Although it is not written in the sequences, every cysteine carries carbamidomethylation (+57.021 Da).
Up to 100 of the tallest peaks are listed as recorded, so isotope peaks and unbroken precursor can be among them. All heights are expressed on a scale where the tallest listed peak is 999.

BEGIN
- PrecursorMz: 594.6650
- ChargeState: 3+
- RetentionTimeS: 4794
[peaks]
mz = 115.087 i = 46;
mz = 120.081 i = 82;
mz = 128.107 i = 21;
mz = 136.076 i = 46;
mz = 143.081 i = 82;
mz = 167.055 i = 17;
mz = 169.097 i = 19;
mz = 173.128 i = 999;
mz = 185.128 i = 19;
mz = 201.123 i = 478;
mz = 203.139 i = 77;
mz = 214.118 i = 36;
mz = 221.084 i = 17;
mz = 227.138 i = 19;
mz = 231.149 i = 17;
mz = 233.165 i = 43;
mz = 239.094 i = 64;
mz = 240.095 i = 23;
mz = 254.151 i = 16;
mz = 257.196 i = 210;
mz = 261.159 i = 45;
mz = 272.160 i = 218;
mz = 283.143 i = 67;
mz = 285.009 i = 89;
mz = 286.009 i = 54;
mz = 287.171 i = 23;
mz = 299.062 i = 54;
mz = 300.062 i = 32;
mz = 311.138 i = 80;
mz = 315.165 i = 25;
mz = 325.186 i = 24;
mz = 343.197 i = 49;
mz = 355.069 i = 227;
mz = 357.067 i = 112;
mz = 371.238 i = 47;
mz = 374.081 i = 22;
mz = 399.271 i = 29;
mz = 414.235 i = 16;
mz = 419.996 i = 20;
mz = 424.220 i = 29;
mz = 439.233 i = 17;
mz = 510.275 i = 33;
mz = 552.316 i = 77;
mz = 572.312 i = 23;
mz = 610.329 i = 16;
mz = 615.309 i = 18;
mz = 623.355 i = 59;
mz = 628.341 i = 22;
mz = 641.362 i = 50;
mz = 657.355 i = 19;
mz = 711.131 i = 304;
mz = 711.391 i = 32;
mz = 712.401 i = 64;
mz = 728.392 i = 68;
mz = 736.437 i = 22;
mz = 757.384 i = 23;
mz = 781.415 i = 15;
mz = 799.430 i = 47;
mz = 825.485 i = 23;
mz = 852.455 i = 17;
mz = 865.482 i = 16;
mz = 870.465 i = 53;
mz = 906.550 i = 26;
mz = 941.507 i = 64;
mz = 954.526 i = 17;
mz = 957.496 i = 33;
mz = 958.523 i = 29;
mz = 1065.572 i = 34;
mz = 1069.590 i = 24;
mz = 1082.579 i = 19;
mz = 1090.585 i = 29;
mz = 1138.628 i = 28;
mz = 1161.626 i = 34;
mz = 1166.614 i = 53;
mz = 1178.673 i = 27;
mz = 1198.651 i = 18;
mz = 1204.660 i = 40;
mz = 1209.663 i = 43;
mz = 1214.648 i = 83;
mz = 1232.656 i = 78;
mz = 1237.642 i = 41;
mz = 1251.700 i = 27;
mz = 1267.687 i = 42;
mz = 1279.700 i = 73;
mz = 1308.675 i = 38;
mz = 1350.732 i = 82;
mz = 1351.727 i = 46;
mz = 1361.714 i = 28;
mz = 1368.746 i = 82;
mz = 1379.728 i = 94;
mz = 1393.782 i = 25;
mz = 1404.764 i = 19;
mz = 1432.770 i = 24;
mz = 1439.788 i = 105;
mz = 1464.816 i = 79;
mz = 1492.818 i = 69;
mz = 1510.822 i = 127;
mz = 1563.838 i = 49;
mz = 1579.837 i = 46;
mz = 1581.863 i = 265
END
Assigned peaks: y2 +LA (203.139) | y5 +KYF (641.362) | y6 +A (712.401) | y7 +L (825.485) | y8 +E (954.526) | y9 +Q (1082.579) | y11 +GK (1267.687) | y12 +T (1368.746) | y13 +A (1439.788) | y14 +A (1510.822) | y15 +A (1581.863) | b2 +SL (201.123) | b3 +A (272.160) | b4 +A (343.197) | b5 +A (414.235) | b10 (957.496) | b14 (1432.770) | b15 +F (1579.837) | y2-H2O (185.128) | y9-NH3 (1065.572) | y12-H2O (1350.732) | y13-H2O++ (711.391) | y14-H2O (1492.818) | y15-H2O (1563.838) | b3-H2O (254.151) | b4-H2O (325.186) | b13-H2O (1251.700) | b15-H2O++ (781.415) | a2 (173.128) | int. AA-CO (115.087) | int. AA (143.081) | int. AAA (214.118) | int. FL-CO (233.165) | int. FL (261.159) | int. YF-CO (283.143) | int. TGK (287.171) | int. YF (311.138) | int. AAAT (315.165) | int. YFL (424.220) | int. KYF (439.233) | int. KYFL (552.316) | imm F (120.081) | imm Y (136.076) | y12-H2O isotope (1351.727)
Candidate: SLAAATGKQELAKYFLA, 99%
Calculated monoisotopic mass: 1780.9723 Da | Backbone bonds with an ion: 12 of 16 | Species: Mus musculus | Neutral mass: 1780.973 Da

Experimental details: This one is from Mus musculus. No enzymatic digestion preceded the measurement of these peptides. The mass spectrometer was Q Exactive.